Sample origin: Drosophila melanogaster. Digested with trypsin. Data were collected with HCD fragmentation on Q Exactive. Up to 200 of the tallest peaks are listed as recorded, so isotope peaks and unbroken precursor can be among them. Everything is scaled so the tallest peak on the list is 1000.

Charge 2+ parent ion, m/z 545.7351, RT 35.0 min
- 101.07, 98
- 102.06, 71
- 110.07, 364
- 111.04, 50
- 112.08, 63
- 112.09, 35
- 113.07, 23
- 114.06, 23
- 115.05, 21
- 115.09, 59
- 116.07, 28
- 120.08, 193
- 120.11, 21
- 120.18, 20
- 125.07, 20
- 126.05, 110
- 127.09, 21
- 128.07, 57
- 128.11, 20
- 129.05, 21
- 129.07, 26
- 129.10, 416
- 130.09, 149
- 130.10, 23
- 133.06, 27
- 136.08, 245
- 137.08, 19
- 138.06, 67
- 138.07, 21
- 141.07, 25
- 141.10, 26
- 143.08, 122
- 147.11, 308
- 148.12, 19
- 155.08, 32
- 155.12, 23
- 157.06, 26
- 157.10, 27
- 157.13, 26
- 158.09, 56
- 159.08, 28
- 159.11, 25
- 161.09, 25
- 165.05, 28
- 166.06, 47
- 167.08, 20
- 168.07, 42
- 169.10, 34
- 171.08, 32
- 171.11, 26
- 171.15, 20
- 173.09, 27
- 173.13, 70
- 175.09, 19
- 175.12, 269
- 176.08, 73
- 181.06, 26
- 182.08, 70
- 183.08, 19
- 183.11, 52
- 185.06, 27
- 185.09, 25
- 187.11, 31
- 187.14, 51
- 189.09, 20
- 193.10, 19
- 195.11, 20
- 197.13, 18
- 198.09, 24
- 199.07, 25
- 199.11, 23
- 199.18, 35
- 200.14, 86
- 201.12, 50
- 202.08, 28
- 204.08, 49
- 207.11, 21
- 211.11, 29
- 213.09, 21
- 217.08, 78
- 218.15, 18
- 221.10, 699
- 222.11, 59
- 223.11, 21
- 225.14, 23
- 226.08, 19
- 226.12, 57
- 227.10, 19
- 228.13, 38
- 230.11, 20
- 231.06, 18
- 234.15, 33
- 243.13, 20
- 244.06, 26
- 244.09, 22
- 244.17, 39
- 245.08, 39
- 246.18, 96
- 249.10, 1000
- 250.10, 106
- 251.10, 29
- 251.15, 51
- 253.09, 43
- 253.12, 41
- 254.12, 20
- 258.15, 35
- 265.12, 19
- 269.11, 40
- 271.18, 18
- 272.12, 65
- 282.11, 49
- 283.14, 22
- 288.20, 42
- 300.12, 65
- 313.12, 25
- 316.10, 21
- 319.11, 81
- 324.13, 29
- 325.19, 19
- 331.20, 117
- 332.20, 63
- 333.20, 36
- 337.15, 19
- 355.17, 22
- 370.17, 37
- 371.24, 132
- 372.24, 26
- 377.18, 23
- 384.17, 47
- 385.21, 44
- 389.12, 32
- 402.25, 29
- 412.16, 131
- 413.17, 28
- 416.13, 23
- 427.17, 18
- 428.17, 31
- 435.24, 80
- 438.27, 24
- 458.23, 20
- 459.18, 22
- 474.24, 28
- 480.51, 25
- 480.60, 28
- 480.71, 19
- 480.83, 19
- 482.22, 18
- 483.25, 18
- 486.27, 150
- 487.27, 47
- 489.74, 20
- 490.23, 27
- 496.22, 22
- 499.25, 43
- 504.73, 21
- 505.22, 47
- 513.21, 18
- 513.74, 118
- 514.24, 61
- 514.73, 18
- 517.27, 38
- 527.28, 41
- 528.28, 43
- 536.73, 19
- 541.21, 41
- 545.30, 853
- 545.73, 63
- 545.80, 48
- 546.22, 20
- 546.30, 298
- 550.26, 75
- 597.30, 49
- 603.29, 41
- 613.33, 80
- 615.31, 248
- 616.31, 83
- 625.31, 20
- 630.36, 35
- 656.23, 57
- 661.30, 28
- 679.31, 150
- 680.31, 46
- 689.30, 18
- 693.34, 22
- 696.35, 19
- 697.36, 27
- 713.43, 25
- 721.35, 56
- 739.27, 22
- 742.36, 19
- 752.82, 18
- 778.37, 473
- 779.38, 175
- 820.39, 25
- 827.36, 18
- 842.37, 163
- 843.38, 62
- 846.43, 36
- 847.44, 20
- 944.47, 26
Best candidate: [Gln->pyro-Glu]-QHYEDM[Oxidation]LR
Est. probability: 99%
Bonds covered: 7 of 7
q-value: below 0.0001
Protein match: Ribosomal L1 domain-containing protein CG13096 (CG13096, Q9VLK2)
Organism: Drosophila melanogaster
Measured neutral mass: 1089.456 Da
Residues the ladder does not order: none
Assigned peaks: y1 at 175.12 | y2 at 288.20 | y3 at 435.24 | y4 at 550.26 | y5 at 679.31 | y6 at 842.37 | y7++ at 490.23 | b2 at 249.10 | b3 at 412.16 | b4 at 541.21 | b5 at 656.23 | y1-NH3 at 158.09 | y2-NH3 at 271.18 | y3-CH4SO at 371.24 | y4-CH4SO at 486.27 | y5-CH4SO at 615.31 | y5-H2O at 661.30 | y6-CH4SO at 778.37 | b6-CH4SO at 739.27 | a2 at 221.10 | a3 at 384.17 | a4 at 513.21 | p-CH4SO++ at 513.74 | p-H2O++ at 536.73 | imm Q at 101.07 | imm E at 102.06 | imm H at 110.07 | imm R-NH3 at 112.09 | imm Y at 136.08 | imm Y 13C at 137.08 | a2 13C at 222.11 | b2 13C at 250.10 | b2 13C2 at 251.10 | y3-CH4SO 13C at 372.24 | b3 13C at 413.17 | y4-CH4SO 13C at 487.27 | p-CH4SO++ 13C at 514.24 | y5-CH4SO 13C at 616.31 | y5 13C at 680.31 | y6-CH4SO 13C at 779.38